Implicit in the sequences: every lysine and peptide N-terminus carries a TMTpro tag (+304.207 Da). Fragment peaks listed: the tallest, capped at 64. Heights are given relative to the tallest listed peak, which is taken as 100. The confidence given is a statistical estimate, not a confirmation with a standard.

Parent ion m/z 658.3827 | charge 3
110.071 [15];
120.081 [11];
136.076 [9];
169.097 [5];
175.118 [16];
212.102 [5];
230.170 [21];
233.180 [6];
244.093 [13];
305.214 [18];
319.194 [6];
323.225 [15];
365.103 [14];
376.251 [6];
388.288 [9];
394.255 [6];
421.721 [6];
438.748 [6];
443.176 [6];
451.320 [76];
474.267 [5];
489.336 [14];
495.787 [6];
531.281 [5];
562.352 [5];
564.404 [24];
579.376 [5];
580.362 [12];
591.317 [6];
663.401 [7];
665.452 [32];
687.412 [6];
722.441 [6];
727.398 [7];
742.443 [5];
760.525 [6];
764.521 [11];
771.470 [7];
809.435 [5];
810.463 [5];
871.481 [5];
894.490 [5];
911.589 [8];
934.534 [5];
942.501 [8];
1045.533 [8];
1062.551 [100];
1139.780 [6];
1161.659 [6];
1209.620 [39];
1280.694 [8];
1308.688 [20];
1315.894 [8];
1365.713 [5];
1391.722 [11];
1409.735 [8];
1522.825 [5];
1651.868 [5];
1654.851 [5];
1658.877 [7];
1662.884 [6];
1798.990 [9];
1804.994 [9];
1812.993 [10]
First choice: RTAAENDFVTLK [secure, 99%]
Modifications: only the fixed ones | Calculated monoisotopic mass: 1972.1239 Da | Mass error: +1.2 ppm | Cleavages seen: 6 of 11 | Precursor neutral mass: 1972.126 Da | Stretches of unproven order: R1-N6
Explained peaks:
mz,ion
120.081,immonium F
244.093,EN internal
305.214,intact tag
451.320,y1+
474.267,b6++
564.404,y2+
665.452,y3+
687.412,b4-NH3+
764.521,y4+
911.589,y5+
1045.533,b7-NH3+
1062.551,b7+
1209.620,b8+
1280.694,a9+
1308.688,b9+
1391.722,b10-H2O+
1409.735,b10+
1522.825,b11+

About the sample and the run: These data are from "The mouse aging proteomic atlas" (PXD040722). The specimen is from Mus musculus. Sample conditions: strain: C57BL/6J; genotype: wild type; mixed in run: ages 6, 15, 24 and 30 months. Digestion enzyme: trypsin. Note that the instrument was Orbitrap Fusion Lumos.